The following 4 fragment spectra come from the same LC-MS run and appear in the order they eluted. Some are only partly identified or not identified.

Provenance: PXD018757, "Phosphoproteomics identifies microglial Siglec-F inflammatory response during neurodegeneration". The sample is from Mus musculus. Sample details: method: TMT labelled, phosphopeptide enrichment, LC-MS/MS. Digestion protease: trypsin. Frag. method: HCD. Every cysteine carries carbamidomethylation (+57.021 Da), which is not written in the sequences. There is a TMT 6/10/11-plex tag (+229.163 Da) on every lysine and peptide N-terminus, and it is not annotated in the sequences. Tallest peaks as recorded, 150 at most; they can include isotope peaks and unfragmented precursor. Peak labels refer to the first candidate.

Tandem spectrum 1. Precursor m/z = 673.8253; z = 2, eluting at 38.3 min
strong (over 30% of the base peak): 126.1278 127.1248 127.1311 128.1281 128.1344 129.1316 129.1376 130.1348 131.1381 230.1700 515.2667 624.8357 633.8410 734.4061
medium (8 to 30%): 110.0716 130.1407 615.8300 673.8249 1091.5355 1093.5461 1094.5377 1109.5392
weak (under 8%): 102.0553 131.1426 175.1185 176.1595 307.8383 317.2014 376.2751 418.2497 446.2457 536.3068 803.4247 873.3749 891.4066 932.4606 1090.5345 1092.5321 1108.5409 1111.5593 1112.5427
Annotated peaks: y1 +K (376.2751) | y2 +C (536.3068) | y4 +PT (734.4061) | b1 +S (317.2014) | b2 +E (446.2457) | y5-H3PO4 (803.4247) | y6-H3PO4 (932.4606) | b3-H3PO4 (515.2667) | a2 (418.2497) | prec-H3PO4(2+) (624.8357) | prec(2+) (673.8249) | imm. E (102.0553) | tag ion (230.1700) | tag reporter (126.1278) | tag reporter (127.1248) | tag reporter (127.1311) | tag reporter (128.1281) | tag reporter (128.1344) | tag reporter (129.1316) | tag reporter (129.1376) | tag reporter (130.1348) | tag reporter (130.1407) | tag reporter (131.1381) | tag reporter (131.1426)
Putative peptide: SES(ph)PTCK
Est. probability: 0.99
Other possibilities: none close
Mods: phosphorylation on S3
Bonds covered: 5 of 6

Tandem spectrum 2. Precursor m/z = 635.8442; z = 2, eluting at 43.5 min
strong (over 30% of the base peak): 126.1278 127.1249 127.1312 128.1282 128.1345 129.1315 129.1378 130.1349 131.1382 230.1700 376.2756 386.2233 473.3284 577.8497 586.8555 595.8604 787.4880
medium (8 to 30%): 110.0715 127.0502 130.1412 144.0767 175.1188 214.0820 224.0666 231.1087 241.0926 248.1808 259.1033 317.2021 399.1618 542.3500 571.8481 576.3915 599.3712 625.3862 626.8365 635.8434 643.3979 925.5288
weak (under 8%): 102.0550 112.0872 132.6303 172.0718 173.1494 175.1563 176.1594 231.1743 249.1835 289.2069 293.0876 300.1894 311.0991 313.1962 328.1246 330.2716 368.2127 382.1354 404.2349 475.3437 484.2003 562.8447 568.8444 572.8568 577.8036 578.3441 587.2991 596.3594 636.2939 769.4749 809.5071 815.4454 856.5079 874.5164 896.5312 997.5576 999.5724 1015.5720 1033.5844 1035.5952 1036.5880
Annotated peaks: y1 +K (376.2756) | y2 +V (475.3437) | y3 +T (576.3915) | y5 +PN (787.4880) | b1 +S (317.2021) | b2 +S(ph) (484.2003) | y5-H2O (769.4749) | y6-H3PO4 (856.5079) | b2-H3PO4 (386.2233) | a1 (289.2069) | prec-H3PO4(2+) (586.8555) | prec-H2O(2+) (626.8365) | prec(2+) (635.8434) | tag ion (230.1700) | tag reporter (126.1278) | tag reporter (127.1249) | tag reporter (127.1312) | tag reporter (128.1282) | tag reporter (128.1345) | tag reporter (129.1315) | tag reporter (129.1378) | tag reporter (130.1349) | tag reporter (130.1412) | tag reporter (131.1382) | tag ion 13C (231.1743)
Putative peptide: SS(ph)PNTVK
Est. probability: 0.95
Other possibilities: none close
Mods: phosphorylation on S2
Bonds covered: 5 of 6

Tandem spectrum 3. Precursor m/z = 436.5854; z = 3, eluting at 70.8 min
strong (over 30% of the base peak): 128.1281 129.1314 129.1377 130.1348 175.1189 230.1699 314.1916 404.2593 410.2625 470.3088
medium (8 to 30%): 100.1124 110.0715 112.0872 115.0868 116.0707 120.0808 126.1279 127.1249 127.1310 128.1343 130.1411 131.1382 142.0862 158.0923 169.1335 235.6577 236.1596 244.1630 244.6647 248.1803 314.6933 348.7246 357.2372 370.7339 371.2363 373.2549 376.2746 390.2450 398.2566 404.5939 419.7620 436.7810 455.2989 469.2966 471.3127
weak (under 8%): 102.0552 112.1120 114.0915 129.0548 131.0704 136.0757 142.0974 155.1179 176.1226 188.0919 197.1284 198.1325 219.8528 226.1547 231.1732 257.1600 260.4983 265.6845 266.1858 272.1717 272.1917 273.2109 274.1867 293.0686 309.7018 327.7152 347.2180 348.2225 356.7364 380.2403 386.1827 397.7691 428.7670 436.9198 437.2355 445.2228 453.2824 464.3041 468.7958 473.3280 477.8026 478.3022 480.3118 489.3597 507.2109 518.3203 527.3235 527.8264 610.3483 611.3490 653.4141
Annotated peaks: y1 +R (175.1189) | y2 +V (274.1867) | y3 +V (373.2549) | y4 +P (470.3088) | y4(2+) (235.6577) | b2(2+) +TR (244.1630) | y1-NH3 (158.0923) | y2-NH3 (257.1600) | y4-NH3 (453.2824) | b4-H3PO4(2+) (314.1916) | b5-H3PO4(2+) (370.7339) | b7-H3PO4(2+) (468.7958) | imm. R-NH3 (112.0872) | tag ion (230.1699) | tag reporter (126.1279) | tag reporter (127.1249) | tag reporter (127.1310) | tag reporter (128.1281) | tag reporter (128.1343) | tag reporter (129.1314) | tag reporter (129.1377) | tag reporter (130.1348) | tag reporter (130.1411) | tag reporter (131.1382) | y1 13C (176.1226) | tag ion 13C (231.1732) | b2(2+) 13C (244.6647) | b4-H3PO4(2+) 13C (314.6933) | y4 13C (471.3127)
Putative peptide: TRAS(ph)LPVVR
Est. probability: 0.95
Other possibilities: none close
Mods: phosphorylation on S4
Bonds covered: 5 of 8

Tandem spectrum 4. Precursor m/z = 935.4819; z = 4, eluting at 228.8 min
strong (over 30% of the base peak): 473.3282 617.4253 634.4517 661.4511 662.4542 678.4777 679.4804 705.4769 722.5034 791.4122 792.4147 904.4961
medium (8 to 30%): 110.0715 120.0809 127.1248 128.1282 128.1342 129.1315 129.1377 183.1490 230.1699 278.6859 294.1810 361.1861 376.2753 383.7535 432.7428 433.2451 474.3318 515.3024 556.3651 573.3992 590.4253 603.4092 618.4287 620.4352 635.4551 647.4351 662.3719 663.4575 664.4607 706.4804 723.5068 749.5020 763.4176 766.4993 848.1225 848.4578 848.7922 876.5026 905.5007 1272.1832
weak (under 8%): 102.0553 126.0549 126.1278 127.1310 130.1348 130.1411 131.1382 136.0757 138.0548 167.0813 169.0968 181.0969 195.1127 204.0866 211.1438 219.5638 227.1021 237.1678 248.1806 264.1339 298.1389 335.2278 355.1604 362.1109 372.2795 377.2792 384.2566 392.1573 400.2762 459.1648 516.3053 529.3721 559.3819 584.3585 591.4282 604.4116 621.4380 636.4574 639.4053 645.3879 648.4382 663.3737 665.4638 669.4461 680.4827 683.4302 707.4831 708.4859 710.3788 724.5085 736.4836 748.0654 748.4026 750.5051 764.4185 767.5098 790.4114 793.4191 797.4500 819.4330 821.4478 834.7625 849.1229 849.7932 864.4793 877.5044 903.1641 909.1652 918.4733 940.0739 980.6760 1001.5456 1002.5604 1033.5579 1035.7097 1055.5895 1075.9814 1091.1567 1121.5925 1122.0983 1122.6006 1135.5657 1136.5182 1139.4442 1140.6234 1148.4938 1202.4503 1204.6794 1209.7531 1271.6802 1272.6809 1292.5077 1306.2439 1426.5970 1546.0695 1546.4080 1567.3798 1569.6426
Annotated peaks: y1 +K (376.2753) | y2 +P (473.3282) | y2(2+) (237.1678) | y5 +PLT(ph) (864.4793) | y5(2+) (432.7428) | b2 +GL (400.2762) | b3 +D (515.3024) | b4 +F (662.3719) | b5 +E (791.4122) | b6 +I (904.4961) | b7 +P (1001.5456) | y3-H3PO4 (556.3651) | y3-H3PO4(2+) (278.6859) | y4-H3PO4 (669.4461) | y4-H3PO4(2+) (335.2278) | y5-H3PO4 (766.4993) | y5-H3PO4(2+) (383.7535) | a2 (372.2795) | a5 (763.4176) | a6 (876.5026) | internal PAE (298.1389) | internal GPAE (355.1604) | internal PPS(ph) (362.1109) | internal PLT(ph) (392.1573) | internal PPPS(ph) (459.1648) | imm. E (102.0553) | imm. H (110.0715) | imm. F (120.0809) | tag ion (230.1699) | tag reporter (126.1278) | tag reporter (127.1248) | tag reporter (127.1310) | tag reporter (128.1282) | tag reporter (128.1342) | tag reporter (129.1315) | tag reporter (129.1377) | tag reporter (130.1348) | tag reporter (130.1411) | tag reporter (131.1382) | y1 13C (377.2792) | y5-H3PO4(2+) 13C (384.2566) | y5(2+) 13C (433.2451) | y2 13C (474.3318) | b3 13C (516.3053) | b4 13C (663.3737) | a5 13C (764.4185) | b5 13C (792.4147) | b5 13C2 (793.4191) | a6 13C (877.5044) | b6 13C (905.5007)
Putative peptide: GLDFEIPPPS(ph)PPLNLHELSGPAEGTPLT(ph)PK
Est. probability: 0.60
Other possibilities: GLDFEIPPPSPPLNLHELSGPAEGT(ph)PLT(ph)PK (prob. 0.15); GLDFEIPPPSPPLNLHELS(ph)GPAEGTPLT(ph)PK (prob. 0.15)